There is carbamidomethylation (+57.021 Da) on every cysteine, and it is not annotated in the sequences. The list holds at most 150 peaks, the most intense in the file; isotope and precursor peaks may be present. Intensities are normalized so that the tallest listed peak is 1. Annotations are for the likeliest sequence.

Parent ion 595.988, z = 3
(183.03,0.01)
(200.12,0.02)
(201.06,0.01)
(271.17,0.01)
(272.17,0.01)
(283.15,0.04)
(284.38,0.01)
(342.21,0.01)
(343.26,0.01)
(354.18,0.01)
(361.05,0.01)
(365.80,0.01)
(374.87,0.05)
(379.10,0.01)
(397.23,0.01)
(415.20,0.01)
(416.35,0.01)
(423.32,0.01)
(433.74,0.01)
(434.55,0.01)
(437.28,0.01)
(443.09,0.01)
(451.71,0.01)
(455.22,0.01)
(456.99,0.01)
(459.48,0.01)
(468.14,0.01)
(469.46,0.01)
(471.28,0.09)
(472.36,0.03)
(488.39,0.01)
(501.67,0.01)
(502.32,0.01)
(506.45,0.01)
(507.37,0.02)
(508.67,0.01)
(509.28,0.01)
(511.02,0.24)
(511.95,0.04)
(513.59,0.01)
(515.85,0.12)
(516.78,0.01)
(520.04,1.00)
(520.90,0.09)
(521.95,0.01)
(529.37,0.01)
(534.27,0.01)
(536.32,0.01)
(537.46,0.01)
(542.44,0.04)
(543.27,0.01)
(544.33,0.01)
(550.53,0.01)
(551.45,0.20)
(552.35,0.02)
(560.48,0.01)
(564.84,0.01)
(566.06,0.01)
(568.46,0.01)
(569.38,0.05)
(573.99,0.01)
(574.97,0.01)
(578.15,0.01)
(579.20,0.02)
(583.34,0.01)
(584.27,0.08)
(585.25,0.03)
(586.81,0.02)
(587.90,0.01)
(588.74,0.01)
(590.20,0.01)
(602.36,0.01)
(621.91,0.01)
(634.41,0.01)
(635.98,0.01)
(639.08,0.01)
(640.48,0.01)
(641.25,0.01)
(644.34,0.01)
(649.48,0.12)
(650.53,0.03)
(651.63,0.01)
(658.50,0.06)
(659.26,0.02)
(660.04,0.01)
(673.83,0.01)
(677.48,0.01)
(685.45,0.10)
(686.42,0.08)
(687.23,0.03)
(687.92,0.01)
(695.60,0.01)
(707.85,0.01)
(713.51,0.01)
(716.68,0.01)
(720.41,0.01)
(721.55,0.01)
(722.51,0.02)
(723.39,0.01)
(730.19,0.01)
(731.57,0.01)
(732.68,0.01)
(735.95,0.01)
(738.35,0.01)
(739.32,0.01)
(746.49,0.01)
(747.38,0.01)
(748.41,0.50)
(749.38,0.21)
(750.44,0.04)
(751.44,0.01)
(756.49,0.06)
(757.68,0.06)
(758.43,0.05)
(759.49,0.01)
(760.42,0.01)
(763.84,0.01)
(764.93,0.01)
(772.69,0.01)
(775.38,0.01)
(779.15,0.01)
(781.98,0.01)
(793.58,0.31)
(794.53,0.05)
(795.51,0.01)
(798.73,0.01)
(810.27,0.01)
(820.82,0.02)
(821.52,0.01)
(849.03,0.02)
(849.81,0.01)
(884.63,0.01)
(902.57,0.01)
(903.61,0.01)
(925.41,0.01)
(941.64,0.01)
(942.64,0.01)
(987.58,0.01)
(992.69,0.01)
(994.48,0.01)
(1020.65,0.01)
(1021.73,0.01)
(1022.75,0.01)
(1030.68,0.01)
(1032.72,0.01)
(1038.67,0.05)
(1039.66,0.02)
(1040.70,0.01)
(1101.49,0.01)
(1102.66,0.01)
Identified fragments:
b3-17 283.15
b7^2+ 374.87
y5 471.28
y5 isotope 472.36
y11-18^2+ 511.02
b10^2+ 515.85
y11^2+ 520.04
b11-18^2+ 542.44
b11^2+ 551.45
y12^2+ 569.38
y6 584.27
y6 isotope 585.25
b13-18^2+ or b6 649.48
b13^2+ 658.50
y7 685.45
b7 748.41
b7 isotope 749.38
y8 756.49
y11 1038.67
y11 isotope 1039.66
First choice: NKGDSFVPGQATLPGGLK
Estimated probability: 99%
Mods: none
Chemical formula: C79H128N22O25
Calculated mass: 1784.9421 Da
Share of listed intensity explained: 66%
From protein: RCC1-like domain-containing protein (CHLRE_12g498450v5, A8JGJ7)
Order not shown by the fragments: N1-F6, P8-Q10, P14-K18

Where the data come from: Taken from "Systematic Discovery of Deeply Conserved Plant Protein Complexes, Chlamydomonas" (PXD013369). The sample was prepared from Chlamydomonas reinhardtii. Sample details: run type: fraction series; strain: UTEX 2337 (cell wall-less); material: whole cells; extract: nuclear extract (CelLytic PN kit); method: size exclusion fractionation (BioSep-SEC-s4000), Orbitrap Fusion; fraction: 27. Digestion: trypsin. Low-resolution MS/MS; allow 0.5 m/z on fragment masses.